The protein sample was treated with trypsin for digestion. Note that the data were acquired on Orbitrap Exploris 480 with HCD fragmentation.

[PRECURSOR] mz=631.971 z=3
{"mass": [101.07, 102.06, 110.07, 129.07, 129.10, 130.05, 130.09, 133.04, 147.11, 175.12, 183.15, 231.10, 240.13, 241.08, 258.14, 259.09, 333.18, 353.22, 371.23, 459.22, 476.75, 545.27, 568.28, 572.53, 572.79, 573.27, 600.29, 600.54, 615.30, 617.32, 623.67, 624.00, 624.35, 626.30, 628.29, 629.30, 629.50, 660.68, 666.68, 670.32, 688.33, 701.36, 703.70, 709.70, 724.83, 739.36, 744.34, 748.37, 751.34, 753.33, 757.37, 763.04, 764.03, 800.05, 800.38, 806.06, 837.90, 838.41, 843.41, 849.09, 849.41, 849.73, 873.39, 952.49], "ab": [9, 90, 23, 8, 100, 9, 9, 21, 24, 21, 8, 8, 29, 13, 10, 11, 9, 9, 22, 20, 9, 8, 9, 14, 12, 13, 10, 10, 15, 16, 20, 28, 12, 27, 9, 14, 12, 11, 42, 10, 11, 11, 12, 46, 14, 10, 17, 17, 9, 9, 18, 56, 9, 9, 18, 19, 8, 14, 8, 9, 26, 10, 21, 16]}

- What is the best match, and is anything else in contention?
  GRTEEKTN(deam)QTMGNIGEK
ID confidence: 0.90

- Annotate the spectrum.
  101.07: Q immonium, 102.06: E immonium, 129.10: y1-H2O, 130.09: y1-NH3, 147.11: y1, 258.14: y2-H2O, 333.18: y3, 459.22: b8(2+), 545.27: a5, 573.27: b5, 600.29: y6-NH3, 617.32: y6, 626.30: p-NH3(3+), 701.36: b6, 724.83: b13(2+), 748.37: y7, 849.41: y8

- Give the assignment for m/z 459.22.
  Peak at m/z 459.22, assigned b8(2+): the first 8 residues (GRTEEKTN), charge 2+.